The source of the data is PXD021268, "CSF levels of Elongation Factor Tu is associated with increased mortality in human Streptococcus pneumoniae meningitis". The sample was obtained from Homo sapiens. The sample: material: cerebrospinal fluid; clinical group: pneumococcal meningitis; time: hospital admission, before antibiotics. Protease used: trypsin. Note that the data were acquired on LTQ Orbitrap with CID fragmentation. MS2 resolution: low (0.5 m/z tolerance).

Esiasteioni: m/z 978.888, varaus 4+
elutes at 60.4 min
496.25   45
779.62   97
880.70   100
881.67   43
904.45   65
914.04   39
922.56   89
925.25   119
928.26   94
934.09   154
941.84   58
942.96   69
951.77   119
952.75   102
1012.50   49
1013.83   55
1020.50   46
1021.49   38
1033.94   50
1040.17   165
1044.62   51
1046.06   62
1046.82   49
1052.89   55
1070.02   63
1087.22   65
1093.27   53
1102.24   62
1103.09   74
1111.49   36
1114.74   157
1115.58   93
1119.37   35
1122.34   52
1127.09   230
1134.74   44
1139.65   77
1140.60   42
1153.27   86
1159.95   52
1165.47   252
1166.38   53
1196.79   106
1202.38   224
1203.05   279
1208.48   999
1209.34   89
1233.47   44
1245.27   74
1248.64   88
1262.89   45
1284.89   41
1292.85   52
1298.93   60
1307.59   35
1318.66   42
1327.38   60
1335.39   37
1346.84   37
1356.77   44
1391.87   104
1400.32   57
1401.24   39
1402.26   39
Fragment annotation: 496.25 y4, 779.62 y7 +GIL, 880.70 y8 +T, 951.77 y9 +A, 1114.74 y10 +Y, 1327.38 y23++, 1070.02 b19++, 1134.74 b20++ +E, 1400.32 b24++, 881.67 y8 isotope, 1115.58 y10 isotope
Match: YQEDTC(+57.02)YGDAGSAFAVHDLEEDTWYATGILSFDK, carrying a potassium ion in place of a proton (+37.956 Da) at an undetermined site
Certainty: 0.40